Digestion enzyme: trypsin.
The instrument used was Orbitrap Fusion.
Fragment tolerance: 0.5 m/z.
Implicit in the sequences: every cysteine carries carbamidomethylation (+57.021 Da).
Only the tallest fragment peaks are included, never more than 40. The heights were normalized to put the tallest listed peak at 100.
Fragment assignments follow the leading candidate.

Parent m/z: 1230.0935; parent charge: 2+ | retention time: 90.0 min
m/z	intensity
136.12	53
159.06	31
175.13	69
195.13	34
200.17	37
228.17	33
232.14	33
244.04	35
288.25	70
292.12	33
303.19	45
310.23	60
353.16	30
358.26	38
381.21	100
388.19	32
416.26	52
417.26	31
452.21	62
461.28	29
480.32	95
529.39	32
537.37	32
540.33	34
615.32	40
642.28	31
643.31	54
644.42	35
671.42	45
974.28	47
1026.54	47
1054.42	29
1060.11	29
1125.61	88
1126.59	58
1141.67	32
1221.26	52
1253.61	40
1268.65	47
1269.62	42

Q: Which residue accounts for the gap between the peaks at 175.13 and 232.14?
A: The peaks are 57.01 apart, matching glycine (G) with residue mass 57.02.

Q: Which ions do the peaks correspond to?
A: y1 175.13 | y2 232.14 | y3 303.19 | y4 416.26 | y5 529.39 | y7 671.42 | y10 1026.54 | y11 1141.67 | b2 195.13 | b3 310.23 | b4 381.21 | b5 480.32 | b6 643.31 | b9 974.28 | b3-H2O 292.12 | a4 353.16 | a5 452.21 | a6 615.32 | p-H2O^2 1221.26 | immonium Y 136.12

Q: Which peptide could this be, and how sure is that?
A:
1. HGDAVYSEDGSTVDQQVAALLAGR (high, 99%)

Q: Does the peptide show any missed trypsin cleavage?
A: No missed sites.

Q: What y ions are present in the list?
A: y1, y2, y3, y4, y5, y7, y10 and y11.

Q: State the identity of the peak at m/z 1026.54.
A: The identity of the m/z 1026.54 peak is y10: the last 10 residues (QQVAALLAGR), charge 1+.